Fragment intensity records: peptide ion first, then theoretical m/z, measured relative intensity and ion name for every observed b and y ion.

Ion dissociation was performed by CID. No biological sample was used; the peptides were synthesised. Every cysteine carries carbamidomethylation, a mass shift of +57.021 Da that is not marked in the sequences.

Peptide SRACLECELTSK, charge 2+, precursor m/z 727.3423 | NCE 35
234.145: 182 [y2]
244.140: 59 [b2]
315.178: 21 [b3]
335.193: 311 [y3]
359.171: 12 [b6++]
369.179: 7 [y6++]
433.700: 3 [y7++]
439.186: 32 [b7++]
448.277: 273 [y4]
475.208: 63 [b4]
490.242: 30 [y8++]
503.708: 121 [b8++]
560.250: 174 [b9++]
570.257: 15 [y9++]
577.319: 65 [y5]
588.292: 200 [b5]
605.776: 72 [y10++]
610.774: 206 [b10++]
654.290: 29 [b11++]
717.335: 950 [b6]
737.350: 209 [y6]
866.392: 142 [y7]
877.365: 188 [b7]
979.477: 169 [y8]
1006.408: 999 [b8]
1119.492: 780 [b9]
1139.507: 63 [y9]
1210.544: 181 [y10]
1220.540: 569 [b10]
1307.572: 273 [b11]

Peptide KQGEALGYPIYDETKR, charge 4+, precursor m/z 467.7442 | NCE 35
152.111: 1 [y2++]
175.119: 20 [y1]
178.440: 1 [y4+++]
202.634: 7 [y3++]
216.782: 3 [y5+++]
222.116: 7 [b4++]
257.635: 14 [b5++]
267.156: 22 [y4++]
271.136: 4 [y6+++]
303.214: 11 [y2]
314.177: 112 [b6++]
314.182: 112 [b3]
324.669: 8 [y5++]
341.182: 532 [y8+++]
342.687: 60 [b7++]
395.536: 80 [y9+++]
404.262: 14 [y3]
406.201: 36 [y6++]
414.544: 122 [y10+++]
424.219: 461 [b8++]
443.225: 45 [b4]
452.238: 139 [y11+++]
475.917: 13 [y12+++]
511.269: 999 [y8++]
514.262: 151 [b5]
529.287: 20 [b10++]
533.304: 14 [y4]
565.286: 11 [b15+++]
580.625: 33 [y15+++]
592.801: 146 [y9++]
621.312: 898 [y10++]
627.346: 99 [b6]
648.331: 15 [y5]
668.333: 5 [b12++]
677.854: 30 [y11++]
684.367: 74 [b7]
713.372: 7 [y12++]
783.378: 2 [b14++]
806.404: 24 [y14++]
811.394: 2 [y6]
847.425: 80 [b15++]
847.431: 80 [b8]
870.434: 1 [y15++]
924.479: 1 [y7]
944.484: 1 [b9]

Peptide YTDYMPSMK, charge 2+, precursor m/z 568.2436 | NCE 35
265.118: 272 [b2]
278.153: 9 [y2]
297.143: 3 [y5++]
365.185: 31 [y3]
380.145: 117 [b3]
462.238: 381 [y4]
486.712: 39 [y8++]
543.209: 142 [b4]
593.279: 254 [y5]
674.249: 156 [b5]
756.342: 232 [y6]
771.302: 16 [b6]
858.334: 9 [b7]
871.369: 999 [y7]
972.417: 126 [y8]
989.374: 54 [b8]

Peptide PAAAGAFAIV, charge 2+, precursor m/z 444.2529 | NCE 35
169.097: 9 [b2]
231.170: 120 [y2]
240.134: 20 [b3]
302.207: 55 [y3]
311.171: 43 [b4]
368.193: 56 [b5]
439.230: 88 [b6]
449.276: 152 [y4]
520.313: 9 [y5]
577.334: 7 [y6]
586.298: 153 [b7]
648.372: 8 [y7]
657.336: 343 [b8]
719.409: 2 [y8]
770.420: 999 [b9]
790.446: 1 [y9]

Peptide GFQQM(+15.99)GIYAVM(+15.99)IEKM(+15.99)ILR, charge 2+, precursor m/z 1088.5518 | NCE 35
401.287: 47 [y3]
461.214: 21 [b4]
548.323: 43 [y4]
608.250: 59 [b5]
618.346: 14 [y10++]
665.271: 39 [b6]
676.417: 200 [y5]
756.420: 25 [y12++]
778.355: 120 [b7]
805.460: 234 [y6]
858.448: 131 [y14++]
888.412: 34 [b15++]
918.544: 225 [y7]
922.478: 119 [y15++]
941.419: 209 [b8]
944.954: 146 [b16++]
986.507: 100 [y16++]
1001.496: 312 [b17++]
1012.456: 87 [b9]
1060.041: 999 [y17++]
1065.579: 936 [y8]
1111.524: 167 [b10]
1164.648: 204 [y9]
1235.685: 226 [y10]
1258.559: 111 [b11]
1371.644: 122 [b12]
1398.748: 418 [y11]
1500.686: 135 [b13]
1511.832: 35 [y12]
1568.854: 218 [y13]
1628.781: 25 [b14]
1715.889: 53 [y14]
1775.817: 6 [b15]
1972.006: 6 [y16]

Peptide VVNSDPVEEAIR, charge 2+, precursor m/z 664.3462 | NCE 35
199.144: 29 [b2]
288.203: 28 [y2]
313.187: 63 [b3]
359.240: 46 [y3]
400.219: 49 [b4]
407.227: 19 [y7++]
464.740: 17 [y8++]
488.283: 66 [y4]
508.256: 5 [y9++]
515.246: 444 [b5]
565.278: 347 [y10++]
612.299: 7 [b6]
614.812: 70 [y11++]
617.325: 64 [y5]
711.367: 31 [b7]
716.394: 19 [y6]
813.446: 999 [y7]
840.410: 38 [b8]
928.473: 207 [y8]
969.452: 31 [b9]
1015.505: 161 [y9]
1040.490: 23 [b10]
1129.548: 331 [y10]
1153.573: 46 [b11]
1228.617: 2 [y11]

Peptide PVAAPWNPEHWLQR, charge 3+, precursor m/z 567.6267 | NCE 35
175.119: 2 [y1]
197.128: 73 [b2]
208.634: 1 [y3++]
268.166: 58 [b3]
303.178: 7 [y2]
339.203: 57 [b4]
370.204: 13 [y5++]
416.262: 11 [y3]
436.255: 6 [b5]
483.251: 75 [y7++]
540.273: 42 [y8++]
550.270: 31 [b10++]
602.341: 25 [y4]
622.335: 8 [b6]
633.312: 10 [y9++]
643.309: 5 [b11++]
681.839: 486 [y10++]
699.851: 2 [b12++]
717.357: 148 [y11++]
736.378: 26 [b7]
739.400: 26 [y5]
752.876: 999 [y12++]
802.410: 112 [y13++]
833.430: 1 [b8]
868.442: 1 [y6]
962.473: 5 [b9]
965.495: 37 [y7]
1079.538: 7 [y8]
1099.532: 1 [b10]
1265.617: 1 [y9]
1398.695: 1 [b12]

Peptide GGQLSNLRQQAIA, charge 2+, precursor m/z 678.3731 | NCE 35
203.139: 8 [y2]
243.109: 10 [b3]
274.176: 9 [y3]
356.193: 13 [b4]
400.243: 1 [y7++]
402.235: 10 [y4]
443.225: 12 [b5]
457.264: 2 [y8++]
500.780: 3 [y9++]
530.293: 23 [y5]
541.789: 41 [b10++]
557.268: 14 [b6]
557.322: 14 [y10++]
577.307: 431 [b11++]
621.352: 22 [y11++]
633.849: 999 [b12++]
649.862: 13 [y12++]
670.352: 107 [b7]
686.394: 52 [y6]
799.478: 22 [y7]
826.453: 50 [b8]
913.521: 29 [y8]
954.512: 31 [b9]
1000.553: 47 [y9]
1082.570: 46 [b10]
1113.637: 8 [y10]
1153.607: 63 [b11]
1241.696: 1 [y11]

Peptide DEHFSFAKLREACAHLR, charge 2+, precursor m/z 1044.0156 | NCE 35
382.136: 22 [b3]
425.262: 10 [y3]
496.299: 10 [y4]
529.204: 18 [b4]
538.264: 1 [b9++]
563.301: 3 [y9++]
616.236: 13 [b5]
616.315: 13 [b10++]
627.348: 4 [y10++]
656.330: 13 [y5]
662.867: 6 [y11++]
716.354: 2 [b12++]
727.367: 71 [y6]
736.401: 12 [y12++]
763.305: 13 [b6]
779.917: 13 [y13++]
796.370: 7 [b13++]
831.888: 6 [b14++]
834.342: 28 [b7]
853.451: 37 [y14++]
856.409: 54 [y7]
900.418: 42 [b15++]
921.981: 269 [y15++]
956.960: 74 [b16++]
962.437: 13 [b8]
986.502: 999 [y16++]
1012.510: 39 [y8]
1075.521: 8 [b9]
1125.595: 6 [y9]
1231.622: 19 [b10]
1253.690: 9 [y10]
1324.727: 6 [y11]
1360.664: 36 [b11]
1431.702: 11 [b12]
1471.795: 2 [y12]
1558.827: 3 [y13]
1591.732: 2 [b13]
1662.769: 12 [b14]
1705.896: 1 [y14]
1799.828: 10 [b15]
1912.912: 36 [b16]

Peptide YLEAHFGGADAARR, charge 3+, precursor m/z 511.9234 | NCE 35
166.114: 1 [y2++]
175.119: 12 [y1]
237.151: 65 [y4++]
277.155: 95 [b2]
294.664: 6 [y5++]
307.650: 1 [b5++]
330.183: 1 [y6++]
331.220: 3 [y2]
358.694: 3 [y7++]
381.184: 2 [b6++]
387.204: 51 [y8++]
402.257: 3 [y3]
406.197: 38 [b3]
438.206: 6 [b8++]
460.738: 111 [y9++]
473.294: 34 [y4]
477.234: 20 [b4]
529.268: 183 [y10++]
531.238: 2 [b10++]
564.786: 343 [y11++]
566.757: 5 [b11++]
588.321: 5 [y5]
602.275: 1 [b12++]
614.293: 21 [b5]
629.308: 999 [y12++]
659.358: 1 [y6]
680.326: 21 [b13++]
685.850: 110 [y13++]
761.362: 10 [b6]
773.401: 2 [y8]
818.383: 2 [b7]
875.405: 1 [b8]
920.470: 1 [y9]
946.442: 1 [b9]
1057.529: 1 [y10]
1061.469: 21 [b10]

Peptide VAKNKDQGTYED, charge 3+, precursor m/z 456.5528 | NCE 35
134.045: 53 [y1]
171.113: 7 [b2]
263.087: 25 [y2]
271.176: 1 [b5++]
299.208: 3 [b3]
328.690: 6 [b6++]
392.719: 11 [b7++]
421.230: 5 [b8++]
426.151: 8 [y3]
471.754: 21 [b9++]
527.198: 2 [y4]
541.346: 1 [b5]
553.285: 363 [b10++]
584.220: 2 [y5]
599.273: 29 [y10++]
617.807: 999 [b11++]
634.791: 19 [y11++]
656.373: 4 [b6]
712.278: 2 [y6]
784.431: 1 [b7]
827.305: 1 [y7]
841.453: 1 [b8]
942.500: 1 [b9]
1069.443: 1 [y9]

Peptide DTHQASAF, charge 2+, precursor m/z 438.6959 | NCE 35
166.086: 999 [y1]
217.082: 52 [b2]
237.123: 260 [y2]
277.122: 24 [b5++]
324.155: 177 [y3]
354.141: 96 [b3]
356.156: 297 [b7++]
381.182: 254 [y7++]
395.193: 123 [y4]
482.199: 199 [b4]
553.237: 221 [b5]
640.269: 341 [b6]
660.310: 51 [y6]
711.306: 950 [b7]
761.358: 1 [y7]

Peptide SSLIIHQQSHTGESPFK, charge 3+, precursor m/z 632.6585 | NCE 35
288.155: 115 [b3]
294.181: 7 [y2]
304.158: 4 [y5++]
326.195: 2 [b6++]
383.193: 37 [y7++]
390.224: 2 [b7++]
391.234: 27 [y3]
401.239: 120 [b4]
451.722: 28 [y8++]
454.253: 2 [b8++]
478.266: 101 [y4]
495.238: 14 [y9++]
497.769: 8 [b9++]
514.324: 38 [b5]
559.267: 25 [y10++]
566.299: 64 [b10++]
607.309: 36 [y5]
616.823: 116 [b11++]
623.297: 221 [y11++]
645.333: 11 [b12++]
651.382: 48 [b6]
664.330: 106 [y6]
691.826: 819 [y12++]
709.855: 110 [b13++]
748.368: 999 [y13++]
753.371: 63 [b14++]
765.378: 135 [y7]
779.441: 30 [b7]
804.910: 496 [y14++]
902.437: 31 [y8]
904.968: 16 [y16++]
907.500: 24 [b8]
989.469: 25 [y9]
994.532: 29 [b9]
1117.527: 24 [y10]
1131.591: 10 [b10]
1232.638: 1 [b11]
1245.586: 20 [y11]
1289.660: 1 [b12]
1382.645: 1 [y12]
1418.702: 1 [b13]

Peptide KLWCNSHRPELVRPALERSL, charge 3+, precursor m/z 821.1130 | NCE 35
242.186: 10 [b2]
309.184: 1 [y5++]
375.235: 161 [y3]
393.229: 16 [y7++]
395.189: 1 [b6++]
428.266: 38 [b3]
471.280: 21 [y8++]
504.278: 15 [y4]
520.814: 193 [y9++]
541.769: 46 [b8++]
577.356: 895 [y10++]
588.296: 27 [b4]
590.296: 31 [b9++]
617.362: 45 [y5]
654.817: 74 [b10++]
688.399: 44 [y6]
690.404: 637 [y12++]
702.339: 30 [b5]
711.359: 90 [b11++]
760.893: 141 [b12++]
768.454: 172 [y13++]
785.452: 999 [y7]
789.371: 76 [b6]
836.984: 70 [y14++]
838.944: 322 [b13++]
880.500: 86 [y15++]
887.470: 27 [b14++]
922.989: 30 [b15++]
926.430: 110 [b7]
937.521: 90 [y16++]
941.553: 36 [y8]
979.531: 60 [b16++]
1017.537: 65 [y17++]
1040.621: 72 [y9]
1044.052: 515 [b17++]
1082.531: 138 [b8]
1110.576: 113 [y18++]
1153.705: 23 [y10]
1165.619: 17 [b19++]
1167.118: 63 [y19++]
1179.584: 14 [b9]
1282.748: 34 [y11]
1308.627: 248 [b10]
1379.801: 17 [y12]
1421.711: 12 [b11]
1520.779: 11 [b12]
1672.961: 1 [y14]
1773.933: 1 [b14]